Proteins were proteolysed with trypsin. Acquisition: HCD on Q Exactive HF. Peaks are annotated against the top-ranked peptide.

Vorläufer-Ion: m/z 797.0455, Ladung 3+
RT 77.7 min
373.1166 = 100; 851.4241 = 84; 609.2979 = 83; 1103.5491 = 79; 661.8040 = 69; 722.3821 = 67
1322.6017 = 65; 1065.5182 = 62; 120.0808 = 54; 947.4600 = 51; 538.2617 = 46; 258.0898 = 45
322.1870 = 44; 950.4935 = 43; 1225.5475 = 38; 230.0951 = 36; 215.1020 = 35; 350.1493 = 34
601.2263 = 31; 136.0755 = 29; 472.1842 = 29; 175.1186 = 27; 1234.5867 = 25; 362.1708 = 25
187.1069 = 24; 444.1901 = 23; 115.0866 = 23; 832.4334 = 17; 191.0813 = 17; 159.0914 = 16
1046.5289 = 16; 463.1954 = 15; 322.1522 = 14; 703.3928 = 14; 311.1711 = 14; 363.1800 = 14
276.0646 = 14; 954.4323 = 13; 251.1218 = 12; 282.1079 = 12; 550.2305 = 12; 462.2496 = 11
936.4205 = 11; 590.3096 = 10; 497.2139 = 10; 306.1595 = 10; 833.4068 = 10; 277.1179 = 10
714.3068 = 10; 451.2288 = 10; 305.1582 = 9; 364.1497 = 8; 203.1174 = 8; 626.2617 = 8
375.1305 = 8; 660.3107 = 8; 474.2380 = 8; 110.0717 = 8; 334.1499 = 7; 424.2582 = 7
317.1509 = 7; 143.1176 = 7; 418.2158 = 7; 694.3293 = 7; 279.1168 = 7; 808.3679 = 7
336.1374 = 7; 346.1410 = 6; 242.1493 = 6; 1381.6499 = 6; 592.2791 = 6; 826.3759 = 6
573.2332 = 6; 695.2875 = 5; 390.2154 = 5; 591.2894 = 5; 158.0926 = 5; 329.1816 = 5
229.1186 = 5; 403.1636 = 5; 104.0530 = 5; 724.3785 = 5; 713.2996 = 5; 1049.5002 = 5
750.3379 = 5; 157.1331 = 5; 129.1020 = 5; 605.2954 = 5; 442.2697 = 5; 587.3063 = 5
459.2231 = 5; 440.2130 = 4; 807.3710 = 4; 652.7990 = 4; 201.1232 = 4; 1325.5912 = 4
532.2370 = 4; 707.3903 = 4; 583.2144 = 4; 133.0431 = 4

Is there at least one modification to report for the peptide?
Yep: carbamidomethylation on C11.

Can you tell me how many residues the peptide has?
A total of 20 residues.

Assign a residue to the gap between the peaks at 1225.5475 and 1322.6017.
The interval measures 97.0542 and matches proline (P), residue mass 97.0528.

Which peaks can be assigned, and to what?
175.1186 y1
322.1870 y2
451.2288 y3
538.2617 y4
609.2979 y5
722.3821 y6
851.4241 y7
950.4935 y8
1065.5182 y9
1225.5475 y10
1322.6017 y11
661.8040 y11^2
350.1493 b2
497.2139 b3
626.2617 b4
826.3759 b6
954.4323 b8
158.0926 y1-NH3
591.2894 y5-H2O
833.4068 y7-H2O
652.7990 y11-H2O^2
695.2875 b5-H2O
808.3679 b6-H2O
936.4205 b8-H2O
1049.5002 b9-H2O
322.1522 a2
187.1069 int DV-CO
201.1232 int SL
215.1020 int DV
229.1186 int VE
230.0951 int PC[Carbamidomethyl]-CO
242.1493 int LAG
258.0898 int PC[Carbamidomethyl]
276.0646 int C[Carbamidomethyl]D
277.1179 int FE
329.1816 int SLAG
346.1410 int FES-H2O
364.1497 int FES
373.1166 int PC[Carbamidomethyl]D
375.1305 int C[Carbamidomethyl]DV
463.1954 int WFE
472.1842 int PC[Carbamidomethyl]DV
550.2305 int WFES
601.2263 int PC[Carbamidomethyl]DVE
714.3068 int PC[Carbamidomethyl]DVEI
120.0808 F immonium
133.0431 C(cam) immonium
136.0755 Y immonium
159.0914 W immonium

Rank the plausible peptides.
YWFESLAGIPC[Carbamidomethyl]DVEIASEFR, probability 99%